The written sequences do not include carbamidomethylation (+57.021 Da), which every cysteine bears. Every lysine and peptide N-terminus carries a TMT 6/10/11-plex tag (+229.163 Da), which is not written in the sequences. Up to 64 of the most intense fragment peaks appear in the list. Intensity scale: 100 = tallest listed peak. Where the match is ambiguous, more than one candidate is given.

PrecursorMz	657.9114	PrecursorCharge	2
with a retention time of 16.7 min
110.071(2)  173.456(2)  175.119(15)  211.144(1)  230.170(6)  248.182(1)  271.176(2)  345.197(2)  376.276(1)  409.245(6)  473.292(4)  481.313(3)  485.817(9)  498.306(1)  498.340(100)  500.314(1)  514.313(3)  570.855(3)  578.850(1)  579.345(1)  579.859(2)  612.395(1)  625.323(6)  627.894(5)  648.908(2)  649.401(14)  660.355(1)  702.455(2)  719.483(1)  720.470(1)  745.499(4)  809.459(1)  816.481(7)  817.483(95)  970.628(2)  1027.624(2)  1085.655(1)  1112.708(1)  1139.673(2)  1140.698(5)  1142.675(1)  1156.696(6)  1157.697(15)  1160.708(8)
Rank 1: DKDPILR (prob. 95%)
PTMs: only the fixed ones; Molecular formula: C53[13C]8H105N13[15N]2O16; Theoretical neutral mass: 1313.8073 Da; Share of listed intensity explained: 77%; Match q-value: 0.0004; Organism: Homo sapiens; Order not fixed by the main ion series: P4-I5
What each peak is: 175.12 y1 +R, 498.34 y4 +PIL, 970.63 y6 +KD, 485.82 y6(2+), 345.20 b1 +D, 702.46 b2 +K, 817.48 b3 +D, 1027.62 b5 +PI, 514.31 b5(2+), 1140.70 b6 +L, 570.86 b6(2+), 271.18 y2-NH3, 481.31 y4-NH3, 1112.71 a6, 648.91 parent-H2O(2+), 649.40 parent-NH3(2+), 211.14 internal PI, 473.29 internal KD, 230.17 tag ion

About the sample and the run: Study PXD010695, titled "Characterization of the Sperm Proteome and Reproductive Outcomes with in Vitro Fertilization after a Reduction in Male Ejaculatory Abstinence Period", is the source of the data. The sample originates from Homo sapiens. Sample conditions: material: sperm from semen; clinical group: normal. Peptides were produced with trypsin as the protease. Acquisition details: instrument Orbitrap Fusion, fragmentation HCD.